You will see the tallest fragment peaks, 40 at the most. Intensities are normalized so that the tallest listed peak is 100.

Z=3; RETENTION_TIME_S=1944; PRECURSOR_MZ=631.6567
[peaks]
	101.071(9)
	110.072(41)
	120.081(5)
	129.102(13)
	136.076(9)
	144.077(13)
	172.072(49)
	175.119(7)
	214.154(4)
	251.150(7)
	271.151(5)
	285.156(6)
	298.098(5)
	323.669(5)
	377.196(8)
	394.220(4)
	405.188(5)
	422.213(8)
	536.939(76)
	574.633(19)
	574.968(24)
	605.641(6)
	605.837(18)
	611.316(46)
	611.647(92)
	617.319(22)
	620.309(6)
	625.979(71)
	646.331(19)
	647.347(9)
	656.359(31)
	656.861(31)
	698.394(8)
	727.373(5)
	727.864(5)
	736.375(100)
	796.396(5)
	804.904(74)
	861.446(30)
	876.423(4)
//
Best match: (+43.01)-QLHC(+57.02)TGALRDGQLAGPR
Match confidence: 90%
Formula: C77H129N29O25S; Calculated monoisotopic mass: 1891.9435 Da; Precursor error: +2.5 ppm; Share of listed intensity explained: 72%; Bonds covered: 7 of 16; Protein match: Prolyl hydroxylase EGLN3 (EGLN3, Q9H6Z9); Residues: 49-65; Organism: Homo sapiens; Measured neutral mass: 1891.948 Da; Residues whose order the peaks leave open: G6-D10, G11-P16
Fragment ions:
mz,ion
101.071,Imm-Q
110.072,Imm-H
144.077,a(1)
172.072,b(1)
175.119,y(1)
251.150,int(LH)
285.156,b(2)
298.098,int(HC(+57.02))
394.220,a(3)
405.188,b(3)-NH3
422.213,b(3)
536.939,y(15)+++
574.633,y(16)+++
574.968,y(16)+++ 13C
605.837,y(12)++
625.979,precursor-NH3+++
656.359,y(13)++
656.861,y(13)++ 13C
698.394,y(7)
727.373,y(14)-H2O++
727.864,y(14)-NH3++
736.375,y(14)++
796.396,y(8)-NH3
804.904,y(15)++
861.446,y(16)++

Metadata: Sample origin: Homo sapiens. Sample conditions: strain: HEK293T; medium: DMEM with 10% fetal calf serum and 2 mM glutamine; method: Q Exactive, HCD, label-free. Protein digestion was performed with trypsin. Fragmentation method: HCD.